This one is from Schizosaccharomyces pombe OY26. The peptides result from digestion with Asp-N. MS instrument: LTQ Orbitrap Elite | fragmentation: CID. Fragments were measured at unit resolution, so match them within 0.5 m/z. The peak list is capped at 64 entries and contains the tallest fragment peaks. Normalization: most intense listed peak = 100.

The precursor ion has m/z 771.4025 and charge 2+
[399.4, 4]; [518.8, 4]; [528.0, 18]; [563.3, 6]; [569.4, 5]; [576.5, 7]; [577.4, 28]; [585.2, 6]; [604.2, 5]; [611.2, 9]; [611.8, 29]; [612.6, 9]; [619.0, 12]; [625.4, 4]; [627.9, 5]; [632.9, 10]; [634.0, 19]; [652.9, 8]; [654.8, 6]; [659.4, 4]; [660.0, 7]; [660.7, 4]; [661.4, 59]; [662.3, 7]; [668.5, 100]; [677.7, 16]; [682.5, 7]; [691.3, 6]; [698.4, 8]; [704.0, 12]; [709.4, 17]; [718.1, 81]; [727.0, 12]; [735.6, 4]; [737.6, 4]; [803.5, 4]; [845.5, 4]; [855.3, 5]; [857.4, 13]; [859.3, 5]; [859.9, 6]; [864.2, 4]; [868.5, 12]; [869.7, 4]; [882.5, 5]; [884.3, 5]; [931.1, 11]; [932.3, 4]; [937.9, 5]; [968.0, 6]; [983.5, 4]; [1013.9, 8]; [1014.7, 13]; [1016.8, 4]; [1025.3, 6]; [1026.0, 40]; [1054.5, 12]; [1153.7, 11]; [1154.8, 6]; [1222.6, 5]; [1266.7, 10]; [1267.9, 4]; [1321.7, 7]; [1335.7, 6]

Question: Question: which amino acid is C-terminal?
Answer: A (alanine).

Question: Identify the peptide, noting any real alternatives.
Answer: DHFANIAVDAVLSVA - almost certain, 99%

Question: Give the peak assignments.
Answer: 528.0 = b10++, 577.4 = b11++, 585.2 = b5, 634.0 = b12++, 668.5 = b13-H2O++, 677.7 = b13++, 698.4 = b6, 718.1 = b14-H2O++, 727.0 = b14++, 868.5 = b8, 869.7 = b8 isotope, 983.5 = b9, 1054.5 = b10, 1153.7 = b11, 1154.8 = b11 isotope, 1266.7 = b12, 1267.9 = b12 isotope, 1335.7 = b13-H2O

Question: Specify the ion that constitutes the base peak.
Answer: The signal at m/z 668.5 is annotated b13-H2O++: the first 13 residues (DHFANIAVDAVLS), charge 2+ after loss of water.